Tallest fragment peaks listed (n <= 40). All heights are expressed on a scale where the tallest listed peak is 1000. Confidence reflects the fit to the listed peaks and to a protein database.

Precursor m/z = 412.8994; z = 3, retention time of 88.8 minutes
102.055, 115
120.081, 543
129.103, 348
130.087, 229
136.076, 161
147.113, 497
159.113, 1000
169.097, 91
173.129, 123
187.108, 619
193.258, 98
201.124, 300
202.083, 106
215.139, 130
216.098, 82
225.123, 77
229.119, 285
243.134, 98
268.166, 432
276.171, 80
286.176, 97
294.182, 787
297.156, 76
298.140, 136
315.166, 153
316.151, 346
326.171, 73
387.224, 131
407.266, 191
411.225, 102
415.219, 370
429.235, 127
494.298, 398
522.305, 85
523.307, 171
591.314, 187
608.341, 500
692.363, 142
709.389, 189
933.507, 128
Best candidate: VSVELTNSLFK (99%)
Theoretical neutral mass: 1235.6762 Da; Explained intensity: 93%; Cleavages seen: 9 of 10; Species: Homo sapiens
Peak annotations:
102.055 → immonium E
120.081 → immonium F
129.103 → y1-H2O
130.087 → y1-NH3
147.113 → y1
159.113 → a2
169.097 → b2-H2O
173.129 → internal SL-CO
187.108 → b2
201.124 → internal SL
202.083 → internal NS
215.139 → internal LT
216.098 → internal TN
225.123 → internal EL-H2O
229.119 → internal VE
243.134 → internal EL
268.166 → b3-H2O
276.171 → y2-H2O
286.176 → b3
294.182 → y2
297.156 → internal NSL-H2O
298.140 → internal SVE-H2O
315.166 → internal NSL
316.151 → internal SVE
387.224 → a4
407.266 → y3
415.219 → b4
429.235 → internal SVEL
494.298 → y4
591.314 → y5-NH3
608.341 → y5
692.363 → y6-NH3
709.389 → y6
933.507 → y8-H2O

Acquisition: Origin (species): Homo sapiens. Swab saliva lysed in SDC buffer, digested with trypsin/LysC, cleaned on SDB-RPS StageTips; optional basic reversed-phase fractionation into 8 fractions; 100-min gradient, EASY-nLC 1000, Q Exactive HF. Sample conditions: material: saliva; clinical group: healthy; fraction: 1. The proteins had been digested by trypsin. Frag. method: HCD.